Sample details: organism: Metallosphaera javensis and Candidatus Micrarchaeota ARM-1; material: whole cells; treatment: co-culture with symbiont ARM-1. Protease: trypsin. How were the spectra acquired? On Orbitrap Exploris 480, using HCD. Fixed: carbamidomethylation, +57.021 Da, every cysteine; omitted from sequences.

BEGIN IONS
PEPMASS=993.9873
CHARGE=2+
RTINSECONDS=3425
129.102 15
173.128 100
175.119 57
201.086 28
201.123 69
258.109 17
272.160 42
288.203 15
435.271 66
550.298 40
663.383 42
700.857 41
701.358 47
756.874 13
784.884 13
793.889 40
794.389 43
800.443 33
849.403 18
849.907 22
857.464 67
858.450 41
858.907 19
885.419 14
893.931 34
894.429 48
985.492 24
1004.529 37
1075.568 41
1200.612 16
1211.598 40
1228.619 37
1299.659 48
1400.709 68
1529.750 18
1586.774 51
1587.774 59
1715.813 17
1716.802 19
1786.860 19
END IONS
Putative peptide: SIAEGETAH[Oxidation]AFGHLDFIR 90%
Mods: oxidation on H9 | Share of listed intensity explained: 91% | Bond coverage: 16 of 17 | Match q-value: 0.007
Marked peaks: 173.128 = a_2; 175.119 = y_1; 201.086 = internal AE; 201.123 = b_2; 258.109 = internal AEG; 272.160 = b_3; 288.203 = y_2; 435.271 = y_3; 550.298 = y_4; 663.383 = y_5; 700.857 = y_12²⁺; 701.358 = y_12²⁺+i; 784.884 = y_14-H2O²⁺; 793.889 = y_14²⁺; 794.389 = y_14²⁺+i; 800.443 = y_6; 849.403 = y_15-H2O²⁺; 849.907 = y_15-H2O²⁺+i; 857.464 = y_7; 885.419 = y_16-NH3²⁺; 893.931 = y_16²⁺; 894.429 = y_16²⁺+i; 1004.529 = y_8; 1075.568 = y_9; 1211.598 = y_10-NH3; 1228.619 = y_10; 1299.659 = y_11; 1400.709 = y_12; 1529.750 = y_13; 1586.774 = y_14; 1587.774 = y_14+i; 1715.813 = y_15; 1716.802 = y_15+i; 1786.860 = y_16